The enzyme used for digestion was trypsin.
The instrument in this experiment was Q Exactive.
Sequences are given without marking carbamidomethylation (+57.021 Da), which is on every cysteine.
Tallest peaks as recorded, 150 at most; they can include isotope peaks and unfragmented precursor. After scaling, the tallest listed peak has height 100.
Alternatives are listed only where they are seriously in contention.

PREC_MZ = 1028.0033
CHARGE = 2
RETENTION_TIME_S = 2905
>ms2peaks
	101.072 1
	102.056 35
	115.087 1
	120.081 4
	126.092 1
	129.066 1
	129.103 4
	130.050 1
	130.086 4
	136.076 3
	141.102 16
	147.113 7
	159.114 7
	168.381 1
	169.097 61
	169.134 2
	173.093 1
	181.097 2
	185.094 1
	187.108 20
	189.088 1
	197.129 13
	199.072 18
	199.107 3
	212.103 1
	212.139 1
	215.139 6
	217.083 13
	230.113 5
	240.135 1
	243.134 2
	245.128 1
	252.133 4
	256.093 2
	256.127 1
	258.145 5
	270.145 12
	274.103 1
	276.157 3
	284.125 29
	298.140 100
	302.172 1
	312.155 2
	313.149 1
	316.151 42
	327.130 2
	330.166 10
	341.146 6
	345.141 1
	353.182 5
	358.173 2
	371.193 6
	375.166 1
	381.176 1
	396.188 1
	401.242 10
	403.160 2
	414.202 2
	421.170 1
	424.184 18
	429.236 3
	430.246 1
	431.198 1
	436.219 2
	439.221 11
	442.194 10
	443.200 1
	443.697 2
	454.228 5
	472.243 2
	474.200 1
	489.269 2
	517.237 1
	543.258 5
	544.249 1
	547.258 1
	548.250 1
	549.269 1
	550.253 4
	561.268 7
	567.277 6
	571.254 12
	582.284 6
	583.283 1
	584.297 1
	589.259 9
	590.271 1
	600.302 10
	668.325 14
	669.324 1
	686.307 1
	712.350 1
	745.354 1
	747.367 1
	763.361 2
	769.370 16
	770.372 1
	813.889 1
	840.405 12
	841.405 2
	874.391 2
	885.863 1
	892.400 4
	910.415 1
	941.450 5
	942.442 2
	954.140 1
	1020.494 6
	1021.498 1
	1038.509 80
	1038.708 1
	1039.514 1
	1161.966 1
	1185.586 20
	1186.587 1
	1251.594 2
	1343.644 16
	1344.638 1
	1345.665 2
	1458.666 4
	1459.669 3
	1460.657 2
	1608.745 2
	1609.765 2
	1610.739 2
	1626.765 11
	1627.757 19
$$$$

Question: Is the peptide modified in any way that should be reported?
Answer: Modifications to report: none.

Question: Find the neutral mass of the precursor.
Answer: Subtract 1.00728 from the m/z and multiply the result by 2: 2053.992 Da.

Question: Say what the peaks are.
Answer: y1 at 147.113, y2 at 276.157, y3 at 439.221, y4 at 567.277, y5 at 668.325, y7 at 840.405, y8 at 941.450, y9 at 1038.509, y10 at 1185.586, y12 at 1343.644, y13 at 1458.666, y15 at 1626.765, y15^2+ at 813.889, b2 at 187.108, b3 at 316.151, b4 at 429.236, b7 at 712.350, b8 at 769.370, y1-H2O at 129.103, y1-NH3 at 130.086, y2-H2O at 258.145, y4-H2O at 549.269, y4-NH3 at 550.253, y9-H2O at 1020.494, y10-H2O^2+ at 584.297, y15-H2O at 1608.745, b2-H2O at 169.097, b3-H2O at 298.140, a2 at 159.114, a4 at 401.242, internal TA at 173.093, internal PT-H2O at 181.097, internal SE-CO at 189.088, internal SE-H2O at 199.072, internal PT at 199.107, internal TQ-H2O at 212.103, internal EI-CO at 215.139, internal SE at 217.083, internal TQ at 230.113, internal EI at 243.134, internal FP at 245.128, internal PTA-H2O at 252.133, internal DGT-H2O at 256.093, internal PTA at 270.145, internal DGT at 274.103, internal PAD at 284.125, internal SEI-H2O at 312.155, internal SEI at 330.166, internal PADG at 341.146, internal ADGT at 345.141, internal PTAT at 371.193, internal QYE-H2O at 403.160, internal QYE at 421.170, internal PADGT at 442.194, internal PTATT at 472.243, internal PADGTF at 589.259, internal PTATTQ at 600.302, imm Q at 101.072, imm E at 102.056, imm F at 120.081, imm Y at 136.076, internal PADGT iso1 at 443.200, y5 iso1 at 669.324, b8 iso1 at 770.372, y7 iso1 at 841.405, y9-H2O iso1 at 1021.498, y9 iso1 at 1039.514, y10 iso1 at 1186.587, y12 iso1 at 1344.638, y13 iso1 at 1459.669, y15 iso1 at 1627.757

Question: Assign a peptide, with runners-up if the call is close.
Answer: VSEIPADGTFPTATTQYEK (0.99)

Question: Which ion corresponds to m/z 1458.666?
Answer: The ion y13 accounts for m/z 1458.666: the last 13 residues (DGTFPTATTQYEK), charge 1+.